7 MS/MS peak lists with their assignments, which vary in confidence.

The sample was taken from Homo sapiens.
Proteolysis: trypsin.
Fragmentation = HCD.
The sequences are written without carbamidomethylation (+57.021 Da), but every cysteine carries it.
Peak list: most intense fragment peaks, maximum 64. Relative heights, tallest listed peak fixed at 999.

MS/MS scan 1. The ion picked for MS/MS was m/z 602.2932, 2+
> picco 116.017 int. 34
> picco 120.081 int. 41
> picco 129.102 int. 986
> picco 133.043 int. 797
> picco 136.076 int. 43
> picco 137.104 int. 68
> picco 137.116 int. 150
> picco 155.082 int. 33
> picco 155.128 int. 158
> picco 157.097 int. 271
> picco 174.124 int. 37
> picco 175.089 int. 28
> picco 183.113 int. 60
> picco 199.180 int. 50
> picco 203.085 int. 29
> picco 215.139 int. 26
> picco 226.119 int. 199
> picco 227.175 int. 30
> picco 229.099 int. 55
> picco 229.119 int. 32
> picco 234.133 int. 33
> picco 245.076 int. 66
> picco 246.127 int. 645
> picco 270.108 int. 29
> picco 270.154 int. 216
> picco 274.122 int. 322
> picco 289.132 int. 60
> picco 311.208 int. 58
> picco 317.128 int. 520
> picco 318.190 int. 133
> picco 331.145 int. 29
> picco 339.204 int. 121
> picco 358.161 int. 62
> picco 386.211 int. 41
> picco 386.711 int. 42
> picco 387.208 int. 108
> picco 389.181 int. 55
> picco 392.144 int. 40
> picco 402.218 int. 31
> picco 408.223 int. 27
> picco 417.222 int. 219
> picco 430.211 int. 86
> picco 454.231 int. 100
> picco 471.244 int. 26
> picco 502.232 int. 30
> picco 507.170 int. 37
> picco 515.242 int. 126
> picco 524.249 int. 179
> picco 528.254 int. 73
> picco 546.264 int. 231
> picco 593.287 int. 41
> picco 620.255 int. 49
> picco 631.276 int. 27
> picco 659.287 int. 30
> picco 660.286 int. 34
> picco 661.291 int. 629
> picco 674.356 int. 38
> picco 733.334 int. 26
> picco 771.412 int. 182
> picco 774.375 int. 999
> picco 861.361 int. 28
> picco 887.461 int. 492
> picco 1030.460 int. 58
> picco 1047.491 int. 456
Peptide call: (ac)-NCLIDRTNR
Conf.: possible, 60%
Observed mass: 1202.572 Da
Assigned peaks: 133.04 [C(cam) immonium]; 515.24 [b(8)²⁺]; 593.29 [p-H2O²⁺]

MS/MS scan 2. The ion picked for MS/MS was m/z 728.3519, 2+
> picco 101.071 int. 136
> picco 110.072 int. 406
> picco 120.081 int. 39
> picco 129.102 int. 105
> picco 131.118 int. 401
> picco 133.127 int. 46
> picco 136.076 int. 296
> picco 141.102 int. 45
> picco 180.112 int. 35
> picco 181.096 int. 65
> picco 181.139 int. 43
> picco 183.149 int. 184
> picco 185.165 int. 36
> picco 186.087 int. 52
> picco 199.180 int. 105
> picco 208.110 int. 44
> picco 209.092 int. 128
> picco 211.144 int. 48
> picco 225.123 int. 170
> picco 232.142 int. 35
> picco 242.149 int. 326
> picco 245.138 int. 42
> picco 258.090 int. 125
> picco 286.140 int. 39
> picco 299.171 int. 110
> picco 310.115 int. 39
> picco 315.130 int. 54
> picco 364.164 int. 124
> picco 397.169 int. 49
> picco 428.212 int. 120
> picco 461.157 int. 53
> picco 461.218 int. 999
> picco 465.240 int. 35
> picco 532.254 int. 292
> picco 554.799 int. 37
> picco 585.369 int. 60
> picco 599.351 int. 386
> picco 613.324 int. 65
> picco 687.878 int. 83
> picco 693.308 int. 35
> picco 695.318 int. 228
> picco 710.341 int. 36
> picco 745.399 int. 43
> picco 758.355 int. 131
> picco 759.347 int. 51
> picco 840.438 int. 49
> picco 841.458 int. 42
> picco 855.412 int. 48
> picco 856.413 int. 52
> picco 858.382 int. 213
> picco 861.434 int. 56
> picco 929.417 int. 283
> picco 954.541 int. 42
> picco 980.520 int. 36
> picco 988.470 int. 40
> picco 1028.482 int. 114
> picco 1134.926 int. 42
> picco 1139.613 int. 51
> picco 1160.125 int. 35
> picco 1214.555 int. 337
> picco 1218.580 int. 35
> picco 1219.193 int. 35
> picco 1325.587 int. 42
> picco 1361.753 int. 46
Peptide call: LQGEVAYYAPCGK
Conf.: confident, 99%
Taxon: Homo sapiens
Observed mass: 1454.689 Da
Assigned peaks: 461.22 [y(4)]; 1214.56 [y(11)]; 242.15 [b(2)]; 136.08 [Y immonium]; 532.25 [y(5)]; 929.42 [y(8)]; 695.32 [y(6)]; 858.38 [y(7)]; 225.12 [b(2)-NH3]; 101.07 [Q immonium]; 258.09 [int(PC)]; 364.16 [y(3)]; 428.21 [b(4)]; 1028.48 [y(9)]; 299.17 [b(3)]; 129.10 [y(1)-H2O]; 315.13 [int(QGE)]; 186.09 [int(QG)]; 1325.59 [y(12)-NH3]; 286.14 [int(GEV)]

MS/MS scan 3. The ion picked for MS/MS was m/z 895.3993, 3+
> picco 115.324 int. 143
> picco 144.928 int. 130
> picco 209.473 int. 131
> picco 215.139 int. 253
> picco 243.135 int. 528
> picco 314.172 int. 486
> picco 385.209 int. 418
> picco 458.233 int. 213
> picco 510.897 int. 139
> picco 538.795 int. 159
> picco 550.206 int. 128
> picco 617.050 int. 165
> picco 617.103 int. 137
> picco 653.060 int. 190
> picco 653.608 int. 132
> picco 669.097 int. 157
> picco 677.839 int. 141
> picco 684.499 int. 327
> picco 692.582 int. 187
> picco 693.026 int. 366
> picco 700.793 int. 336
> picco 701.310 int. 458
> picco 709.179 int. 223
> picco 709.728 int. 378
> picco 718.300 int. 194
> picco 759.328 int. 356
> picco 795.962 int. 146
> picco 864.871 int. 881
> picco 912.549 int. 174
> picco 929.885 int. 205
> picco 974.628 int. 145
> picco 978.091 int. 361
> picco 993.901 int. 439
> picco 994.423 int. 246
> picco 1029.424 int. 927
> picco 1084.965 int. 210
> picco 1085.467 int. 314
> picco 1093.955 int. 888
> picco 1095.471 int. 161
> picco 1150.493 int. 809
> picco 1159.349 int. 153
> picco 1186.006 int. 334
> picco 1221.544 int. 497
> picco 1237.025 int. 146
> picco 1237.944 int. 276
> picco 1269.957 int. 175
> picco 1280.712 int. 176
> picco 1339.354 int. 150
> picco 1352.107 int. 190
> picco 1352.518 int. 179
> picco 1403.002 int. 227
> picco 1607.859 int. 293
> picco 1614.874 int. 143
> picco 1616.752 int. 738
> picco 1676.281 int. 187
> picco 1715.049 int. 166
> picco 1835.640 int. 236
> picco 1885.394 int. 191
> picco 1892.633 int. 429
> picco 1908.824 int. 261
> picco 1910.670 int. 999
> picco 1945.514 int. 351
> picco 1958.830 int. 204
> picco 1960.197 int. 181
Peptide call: LQ(deam)AALEAEEPDDERELDADDEPGR
Conf.: probable, 90%
Taxon: Homo sapiens
Observed mass: 2683.176 Da
Assigned peaks: 1029.42 [y(18)²⁺]; 1093.96 [y(19)²⁺]; 864.87 [y(15)²⁺]; 1150.49 [y(20)²⁺]; 243.14 [b(2)]; 1221.54 [y(22)²⁺]; 314.17 [b(3)]; 701.31 [y(12)²⁺]; 993.90 [y(17)²⁺]; 385.21 [b(4)]; 759.33 [y(7)]; 1186.01 [y(21)²⁺]; 1085.47 [y(19)-H2O²⁺ iso1]; 1908.82 [b(17)-NH3]; 215.14 [a(2)]; 458.23 [y(4)]; 1084.97 [y(19)-H2O²⁺]

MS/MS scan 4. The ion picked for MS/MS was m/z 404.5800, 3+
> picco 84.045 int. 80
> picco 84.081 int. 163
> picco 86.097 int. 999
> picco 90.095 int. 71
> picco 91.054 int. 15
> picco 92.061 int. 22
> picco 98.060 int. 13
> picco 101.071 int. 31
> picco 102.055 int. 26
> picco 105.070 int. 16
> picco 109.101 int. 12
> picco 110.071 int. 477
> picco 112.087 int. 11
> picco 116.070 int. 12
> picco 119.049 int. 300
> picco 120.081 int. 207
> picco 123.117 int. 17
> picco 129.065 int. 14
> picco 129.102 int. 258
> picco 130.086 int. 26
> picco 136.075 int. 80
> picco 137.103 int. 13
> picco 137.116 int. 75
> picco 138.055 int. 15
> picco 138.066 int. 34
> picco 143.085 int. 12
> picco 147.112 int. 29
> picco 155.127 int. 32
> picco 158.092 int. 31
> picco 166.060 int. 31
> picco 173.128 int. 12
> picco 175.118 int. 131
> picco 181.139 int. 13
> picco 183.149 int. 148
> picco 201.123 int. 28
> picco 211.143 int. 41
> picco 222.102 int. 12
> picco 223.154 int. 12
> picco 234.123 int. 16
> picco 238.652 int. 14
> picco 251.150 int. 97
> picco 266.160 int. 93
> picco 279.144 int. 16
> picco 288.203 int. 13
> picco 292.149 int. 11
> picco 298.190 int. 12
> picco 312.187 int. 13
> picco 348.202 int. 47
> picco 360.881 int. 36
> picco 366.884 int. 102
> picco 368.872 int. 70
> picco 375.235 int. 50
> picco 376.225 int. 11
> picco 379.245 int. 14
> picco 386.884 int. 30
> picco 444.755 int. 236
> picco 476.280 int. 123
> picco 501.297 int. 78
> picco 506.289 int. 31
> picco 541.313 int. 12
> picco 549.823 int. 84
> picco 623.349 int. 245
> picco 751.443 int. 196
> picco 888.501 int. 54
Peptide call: IPLHKFTSIR
Conf.: confident, 99%
Taxon: Homo sapiens
Observed mass: 1210.718 Da
Assigned peaks: 86.10 [L/I immonium]; 110.07 [H immonium]; 623.35 [y(5)]; 444.76 [y(7)²⁺]; 120.08 [F immonium]; 751.44 [y(6)]; 84.08 [K-NH3 immonium]; 183.15 [a(2)]; 175.12 [y(1)]; 476.28 [y(4)]; 366.88 [y(9)³⁺]; 251.15 [int(LH)]; 266.16 [int(HK)]; 549.82 [y(9)²⁺]; 501.30 [y(8)²⁺]; 888.50 [y(7)]; 375.24 [y(3)]; 348.20 [int(PLH)]; 211.14 [b(2)]; 158.09 [y(1)-NH3]; 201.12 [int(SI)]; 379.25 [int(LHK)]; 288.20 [y(2)]; 173.13 [int(SI-CO)]; 541.31 [y(9)-NH3²⁺]; 223.15 [int(LH-CO)]; 376.23 [y(6)²⁺]; 112.09 [R-NH3 immonium]

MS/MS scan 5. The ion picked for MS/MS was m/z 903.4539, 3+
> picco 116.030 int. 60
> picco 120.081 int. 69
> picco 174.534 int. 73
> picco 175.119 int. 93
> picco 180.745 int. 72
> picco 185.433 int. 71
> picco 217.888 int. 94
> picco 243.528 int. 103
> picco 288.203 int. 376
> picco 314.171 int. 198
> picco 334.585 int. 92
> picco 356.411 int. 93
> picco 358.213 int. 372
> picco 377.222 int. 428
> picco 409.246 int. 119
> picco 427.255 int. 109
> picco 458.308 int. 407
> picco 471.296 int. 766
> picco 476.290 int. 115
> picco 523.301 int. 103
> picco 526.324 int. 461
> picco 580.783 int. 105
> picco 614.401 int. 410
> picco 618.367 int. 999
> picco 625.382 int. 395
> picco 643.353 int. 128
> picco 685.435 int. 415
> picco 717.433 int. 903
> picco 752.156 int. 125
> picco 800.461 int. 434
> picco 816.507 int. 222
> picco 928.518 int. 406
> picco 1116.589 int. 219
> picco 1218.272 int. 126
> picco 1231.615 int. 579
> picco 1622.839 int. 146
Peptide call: (ac)-IGFIFVVNDSEDVDGMQDAGVAVLR
Conf.: probable, 90%
Taxon: Homo sapiens
Observed mass: 2707.340 Da
Assigned peaks: 1231.62 [y(12)]; 800.46 [y(8)]; 685.44 [y(7)]; 614.40 [y(6)]; 458.31 [y(4)]; 928.52 [y(9)]; 288.20 [y(2)]; 1116.59 [y(11)]; 175.12 [y(1)]; 120.08 [F immonium]

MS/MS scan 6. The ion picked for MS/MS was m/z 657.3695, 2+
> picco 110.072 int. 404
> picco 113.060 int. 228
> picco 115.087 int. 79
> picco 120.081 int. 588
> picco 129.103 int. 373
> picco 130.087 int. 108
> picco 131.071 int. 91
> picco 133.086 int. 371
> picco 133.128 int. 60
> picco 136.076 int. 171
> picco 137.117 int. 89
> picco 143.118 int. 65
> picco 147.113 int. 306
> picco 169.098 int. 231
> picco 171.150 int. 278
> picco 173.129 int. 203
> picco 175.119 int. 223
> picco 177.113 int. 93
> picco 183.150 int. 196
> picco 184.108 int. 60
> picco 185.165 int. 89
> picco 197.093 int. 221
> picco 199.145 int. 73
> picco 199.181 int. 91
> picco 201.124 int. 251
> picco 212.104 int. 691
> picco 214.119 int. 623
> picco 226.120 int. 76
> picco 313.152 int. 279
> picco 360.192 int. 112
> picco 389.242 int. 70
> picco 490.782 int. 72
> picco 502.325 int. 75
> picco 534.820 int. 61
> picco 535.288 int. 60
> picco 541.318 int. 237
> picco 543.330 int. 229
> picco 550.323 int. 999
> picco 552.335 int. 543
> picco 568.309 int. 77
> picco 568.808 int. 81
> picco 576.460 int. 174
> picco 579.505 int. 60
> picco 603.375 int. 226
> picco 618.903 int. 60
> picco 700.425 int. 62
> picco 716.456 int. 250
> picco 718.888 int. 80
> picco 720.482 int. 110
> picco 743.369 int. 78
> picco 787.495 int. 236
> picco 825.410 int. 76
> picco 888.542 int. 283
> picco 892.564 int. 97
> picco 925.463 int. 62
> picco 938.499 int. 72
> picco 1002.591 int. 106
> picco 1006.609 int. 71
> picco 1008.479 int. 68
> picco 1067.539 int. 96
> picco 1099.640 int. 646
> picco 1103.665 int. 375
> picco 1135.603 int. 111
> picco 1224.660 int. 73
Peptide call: VNPNTALTLLEK isolated at M+1
Conf.: likely, 80%
Next best: VN(deam)PNTALTLLEK [unlikely, 10%]
Taxon: Homo sapiens
Observed mass: 1312.724 Da (M+1 peak)
Assigned peaks for the first candidate: 550.32 [y(10)²⁺]; 1099.64 [y(10)]; 214.12 [b(2)]; 129.10 [y(1)-H2O]; 147.11 [y(1)]; 888.54 [y(8)]; 313.15 [int(PNT)]; 716.46 [y(6)]; 541.32 [y(10)-H2O²⁺]; 787.50 [y(7)]; 603.38 [y(5)]; 197.09 [b(2)-NH3]; 130.09 [y(1)-NH3]; 1002.59 [y(9)]; 502.33 [y(4)]; 389.24 [y(3)]

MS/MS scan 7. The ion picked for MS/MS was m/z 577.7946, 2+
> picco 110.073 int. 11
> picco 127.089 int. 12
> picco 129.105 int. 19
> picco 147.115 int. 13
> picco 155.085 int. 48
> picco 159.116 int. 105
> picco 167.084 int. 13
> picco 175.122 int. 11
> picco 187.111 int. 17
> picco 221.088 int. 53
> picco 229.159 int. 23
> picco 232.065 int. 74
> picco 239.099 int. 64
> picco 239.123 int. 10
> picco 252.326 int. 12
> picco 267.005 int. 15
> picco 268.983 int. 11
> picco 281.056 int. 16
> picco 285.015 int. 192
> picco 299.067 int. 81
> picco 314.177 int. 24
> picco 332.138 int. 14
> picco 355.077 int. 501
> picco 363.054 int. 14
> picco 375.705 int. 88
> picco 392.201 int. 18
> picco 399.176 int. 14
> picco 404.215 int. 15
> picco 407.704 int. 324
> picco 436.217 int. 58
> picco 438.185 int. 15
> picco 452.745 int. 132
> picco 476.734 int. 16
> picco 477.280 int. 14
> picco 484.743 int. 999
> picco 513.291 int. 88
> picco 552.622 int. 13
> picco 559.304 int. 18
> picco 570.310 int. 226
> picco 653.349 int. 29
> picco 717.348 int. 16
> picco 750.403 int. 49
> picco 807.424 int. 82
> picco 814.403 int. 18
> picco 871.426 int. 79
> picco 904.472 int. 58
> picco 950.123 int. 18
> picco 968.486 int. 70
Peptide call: GEPGPM(ox)GIPGVK
Conf.: possible, 60%
Observed mass: 1153.575 Da
Assigned peaks: 229.16 [y(2)-NH3]; 147.12 [y(1)]